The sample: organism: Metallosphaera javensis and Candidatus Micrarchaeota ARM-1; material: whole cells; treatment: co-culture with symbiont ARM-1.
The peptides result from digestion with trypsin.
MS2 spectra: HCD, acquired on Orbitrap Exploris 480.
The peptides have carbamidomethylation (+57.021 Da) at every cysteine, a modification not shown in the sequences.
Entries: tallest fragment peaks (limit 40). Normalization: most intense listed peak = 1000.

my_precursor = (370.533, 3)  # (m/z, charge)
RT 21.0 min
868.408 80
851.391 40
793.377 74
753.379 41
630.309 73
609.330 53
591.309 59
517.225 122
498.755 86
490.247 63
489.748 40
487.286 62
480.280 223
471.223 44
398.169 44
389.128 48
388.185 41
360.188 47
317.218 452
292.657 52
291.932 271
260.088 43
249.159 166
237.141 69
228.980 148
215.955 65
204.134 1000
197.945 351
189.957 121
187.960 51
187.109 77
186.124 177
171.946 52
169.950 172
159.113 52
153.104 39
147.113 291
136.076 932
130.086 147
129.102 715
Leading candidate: LKDGSEYIGK (secure, 99%)
Chemical formula: C49H80N12O17
Explained intensity: 70%
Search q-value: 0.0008
Measured neutral mass: 1108.577 Da
Order not shown by the fragments: G4-S5
Identified fragments:
868.408 80 y8
851.391 40 ?
793.377 74 b7
753.379 41 y7
630.309 73 b6
609.330 53 y5
591.309 59 y5-H2O
517.225 122 ?
498.755 86 y9^2
490.247 63 ?
489.748 40 y9-H2O^2
487.286 62 ?
480.280 223 y4
471.223 44 ?
398.169 44 ?
389.128 48 internal DGSE
388.185 41 b7-H2O^2
360.188 47 ?
317.218 452 y3
292.657 52 ?
291.932 271 ?
260.088 43 internal DGS
249.159 166 ?
237.141 69 ?
228.980 148 ?
215.955 65 ?
204.134 1000 y2
197.945 351 ?
189.957 121 ?
187.960 51 ?
187.109 77 y2-NH3
186.124 177 y2-H2O
171.946 52 ?
169.950 172 ?
159.113 52 y3^2
153.104 39 ?
147.113 291 y1
136.076 932 imm Y
130.086 147 y1-NH3
129.102 715 y1-H2O